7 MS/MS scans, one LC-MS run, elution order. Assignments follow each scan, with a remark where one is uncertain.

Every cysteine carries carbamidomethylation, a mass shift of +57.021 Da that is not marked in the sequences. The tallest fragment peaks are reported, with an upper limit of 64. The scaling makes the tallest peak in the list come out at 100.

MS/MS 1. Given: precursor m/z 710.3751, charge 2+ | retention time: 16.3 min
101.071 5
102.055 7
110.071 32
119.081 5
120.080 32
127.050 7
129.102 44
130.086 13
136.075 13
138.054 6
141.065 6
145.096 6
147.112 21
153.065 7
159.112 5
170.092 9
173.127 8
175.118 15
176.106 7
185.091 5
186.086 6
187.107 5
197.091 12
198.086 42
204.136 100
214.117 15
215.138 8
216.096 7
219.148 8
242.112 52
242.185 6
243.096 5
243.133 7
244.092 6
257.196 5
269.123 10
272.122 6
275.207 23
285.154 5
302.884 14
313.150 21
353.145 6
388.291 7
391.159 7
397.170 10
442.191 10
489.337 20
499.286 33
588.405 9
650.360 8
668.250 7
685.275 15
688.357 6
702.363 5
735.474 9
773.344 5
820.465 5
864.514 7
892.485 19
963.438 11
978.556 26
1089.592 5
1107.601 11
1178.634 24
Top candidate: [Delta:H(2)C(2)]-TNAENEFVTIKK 80%
Neutral mass: 1418.736 Da
Peaks accounted for: 102.06 = immonium E; 120.08 = immonium F; 129.10 = y1-H2O; 130.09 = y1-NH3; 147.11 = y1; 214.12 = a2; 242.11 = b2; 257.20 = y2-H2O; 275.21 = y2; 285.15 = a3; 313.15 = b3; 388.29 = y3; 391.16 = internal NEF; 442.19 = b4; 489.34 = y4; 588.41 = y5; 668.25 = b6-NH3; 685.28 = b6; 735.47 = y6; 864.51 = y7; 978.56 = y8; 1089.59 = y9-H2O; 1107.60 = y9; 1178.63 = y10

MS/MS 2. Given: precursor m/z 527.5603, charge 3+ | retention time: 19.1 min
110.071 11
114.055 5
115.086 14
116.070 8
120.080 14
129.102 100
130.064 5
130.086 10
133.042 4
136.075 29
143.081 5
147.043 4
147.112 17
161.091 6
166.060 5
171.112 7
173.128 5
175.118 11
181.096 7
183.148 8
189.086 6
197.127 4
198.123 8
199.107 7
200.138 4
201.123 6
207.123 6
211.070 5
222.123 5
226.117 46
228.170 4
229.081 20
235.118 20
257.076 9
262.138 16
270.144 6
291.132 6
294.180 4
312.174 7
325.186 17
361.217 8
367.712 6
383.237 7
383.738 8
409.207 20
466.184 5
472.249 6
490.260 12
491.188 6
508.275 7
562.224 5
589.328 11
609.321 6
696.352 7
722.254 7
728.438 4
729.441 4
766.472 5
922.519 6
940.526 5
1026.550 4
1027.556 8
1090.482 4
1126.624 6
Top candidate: [Delta:H(2)C(2)]-DDPHACYSTVFDK 85%
Mass error: -1.4 ppm
Matched intensity: 49%
Bonds covered: 10 of 12
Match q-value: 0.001
Neutral mass: 1579.659 Da
Peaks accounted for: 110.07 = immonium H; 114.06 = a1; 120.08 = immonium F; 129.10 = y1-H2O; 130.09 = y1-NH3; 133.04 = immonium C(cam); 136.08 = immonium Y; 147.11 = y1; 229.08 = a2; 257.08 = b2; 262.14 = y2; 409.21 = y3; 466.18 = internal PHAC; 490.26 = y4-H2O; 491.19 = b4; 508.28 = y4; 562.22 = b5; 609.32 = y5; 696.35 = y6; 722.25 = b6; 1090.48 = y9

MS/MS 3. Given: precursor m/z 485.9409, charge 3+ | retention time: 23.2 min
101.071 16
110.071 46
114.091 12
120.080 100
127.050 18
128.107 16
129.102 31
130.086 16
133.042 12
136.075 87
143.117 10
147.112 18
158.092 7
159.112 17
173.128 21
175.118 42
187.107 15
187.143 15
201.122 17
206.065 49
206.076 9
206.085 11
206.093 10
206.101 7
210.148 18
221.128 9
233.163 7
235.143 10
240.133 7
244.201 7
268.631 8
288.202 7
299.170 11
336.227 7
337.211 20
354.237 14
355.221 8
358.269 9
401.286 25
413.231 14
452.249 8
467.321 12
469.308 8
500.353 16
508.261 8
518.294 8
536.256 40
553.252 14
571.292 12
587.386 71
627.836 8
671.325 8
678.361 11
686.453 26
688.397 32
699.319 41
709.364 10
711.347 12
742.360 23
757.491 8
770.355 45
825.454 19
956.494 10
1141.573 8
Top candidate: RHP[Oxidation]EYAVSVLLR 65%; or RH[Oxidation]PEYAVSVLLR 10%
Neutral mass: 1454.801 Da
Peaks accounted for (top candidate): 110.07 = immonium H; 136.08 = immonium Y; 158.09 = y1-NH3; 175.12 = y1; 268.63 = b4^2; 288.20 = y2; 401.29 = y3; 500.35 = y4; 508.26 = a4; 536.26 = b4; 587.39 = y5; 671.33 = a5; 686.45 = y6; 699.32 = b5; 742.36 = a6; 757.49 = y7; 770.36 = b6

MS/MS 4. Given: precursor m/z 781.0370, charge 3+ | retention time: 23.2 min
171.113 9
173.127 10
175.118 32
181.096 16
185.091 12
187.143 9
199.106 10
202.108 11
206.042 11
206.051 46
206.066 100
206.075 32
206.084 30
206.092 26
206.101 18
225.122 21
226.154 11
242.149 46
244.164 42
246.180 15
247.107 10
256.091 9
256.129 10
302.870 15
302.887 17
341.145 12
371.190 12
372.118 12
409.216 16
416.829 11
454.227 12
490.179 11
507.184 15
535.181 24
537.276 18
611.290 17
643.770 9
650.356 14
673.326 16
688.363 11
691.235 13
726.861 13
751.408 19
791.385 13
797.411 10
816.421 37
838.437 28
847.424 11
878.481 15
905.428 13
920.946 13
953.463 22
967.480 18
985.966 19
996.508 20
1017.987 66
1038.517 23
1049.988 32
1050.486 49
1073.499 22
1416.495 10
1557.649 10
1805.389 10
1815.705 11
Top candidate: LQEEM[Oxidation]LQREEAESTLQSFR picked at isotope +1 70%; or LQEEM[Oxidation]LQ[Deamidated]REEAESTLQSFR 5%
Neutral mass: 2340.089 Da (M+1 peak)
Peaks accounted for (top candidate): 175.12 = y1; 225.12 = b2-NH3; 242.15 = b2; 371.19 = b3; 409.22 = y3; 537.28 = y4; 650.36 = y5; 726.86 = y12^2; 751.41 = y6; 838.44 = y7; 847.42 = y14^2; 920.95 = y15^2; 967.48 = y8; 1017.99 = y17-CH4SO^2; 1038.52 = y9; 1049.99 = y17^2; 1050.49 = y17^2+i

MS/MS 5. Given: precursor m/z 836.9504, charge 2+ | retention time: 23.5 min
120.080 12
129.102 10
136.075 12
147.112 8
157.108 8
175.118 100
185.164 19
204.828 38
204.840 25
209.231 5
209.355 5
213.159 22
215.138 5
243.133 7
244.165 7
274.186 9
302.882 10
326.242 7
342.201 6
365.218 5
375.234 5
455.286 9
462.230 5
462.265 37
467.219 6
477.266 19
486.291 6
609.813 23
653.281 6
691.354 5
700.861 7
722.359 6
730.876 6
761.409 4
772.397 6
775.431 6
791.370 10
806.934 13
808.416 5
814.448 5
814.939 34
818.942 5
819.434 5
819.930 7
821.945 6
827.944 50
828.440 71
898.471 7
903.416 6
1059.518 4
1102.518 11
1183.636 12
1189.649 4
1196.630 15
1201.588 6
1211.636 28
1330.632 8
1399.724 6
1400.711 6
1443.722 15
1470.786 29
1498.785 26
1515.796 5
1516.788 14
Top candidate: LVLEVAQHLGESTVR and a sodium ion in place of a proton (+21.982 Da), position not fixed by the fragments 90%
Neutral mass: 1671.886 Da
Peaks accounted for: 157.11 = y1-H2O; 175.12 = y1; 185.16 = a2; 213.16 = b2; 274.19 = y2; 326.24 = b3; 375.23 = y3; 462.27 = y4; 477.27 = b4; 691.35 = b13-H2O^2; 722.36 = y13-NH3^2; 730.88 = y13^2; 761.41 = y7; 775.43 = b7; 827.94 = prec-H2O^2; 828.44 = prec-NH3^2; 898.47 = y8; 1183.64 = a11; 1196.63 = y11; 1211.64 = b11; 1330.63 = y12-NH3; 1399.72 = b13; 1443.72 = y13-NH3; 1470.79 = a14; 1498.79 = b14

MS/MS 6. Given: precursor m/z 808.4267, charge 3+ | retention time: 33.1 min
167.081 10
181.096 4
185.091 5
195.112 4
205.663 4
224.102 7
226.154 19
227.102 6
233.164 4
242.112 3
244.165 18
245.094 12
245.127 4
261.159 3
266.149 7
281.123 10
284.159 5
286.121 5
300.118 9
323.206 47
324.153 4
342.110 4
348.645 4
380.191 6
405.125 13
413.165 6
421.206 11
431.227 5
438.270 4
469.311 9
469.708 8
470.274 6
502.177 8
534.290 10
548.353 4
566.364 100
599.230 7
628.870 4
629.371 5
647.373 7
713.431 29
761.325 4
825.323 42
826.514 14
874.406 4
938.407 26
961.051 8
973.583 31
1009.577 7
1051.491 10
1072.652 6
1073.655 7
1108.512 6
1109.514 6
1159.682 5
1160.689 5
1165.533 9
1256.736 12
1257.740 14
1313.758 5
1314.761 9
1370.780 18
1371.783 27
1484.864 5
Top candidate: unidentified
Neutral mass: 2422.258 Da

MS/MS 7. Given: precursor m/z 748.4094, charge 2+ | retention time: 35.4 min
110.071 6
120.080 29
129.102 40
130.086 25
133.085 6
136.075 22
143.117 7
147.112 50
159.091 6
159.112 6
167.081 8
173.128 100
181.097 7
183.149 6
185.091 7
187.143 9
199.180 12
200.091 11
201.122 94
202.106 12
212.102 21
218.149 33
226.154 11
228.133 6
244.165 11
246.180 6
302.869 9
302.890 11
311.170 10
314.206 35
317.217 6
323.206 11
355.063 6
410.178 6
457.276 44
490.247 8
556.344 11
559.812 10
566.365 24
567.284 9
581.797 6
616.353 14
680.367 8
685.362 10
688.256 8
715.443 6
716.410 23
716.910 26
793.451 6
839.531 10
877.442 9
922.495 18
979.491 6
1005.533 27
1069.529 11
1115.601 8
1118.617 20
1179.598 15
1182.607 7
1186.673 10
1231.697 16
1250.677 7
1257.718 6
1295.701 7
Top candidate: none found
Neutral mass: 1494.804 Da

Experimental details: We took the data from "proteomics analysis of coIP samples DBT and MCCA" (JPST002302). This sample is of Mus musculus origin. Experimental condition: genotype: wild type; treatment: anti-DBT antibody pull-down. Digested with trypsin. Note that the data were acquired on Q Exactive with HCD fragmentation.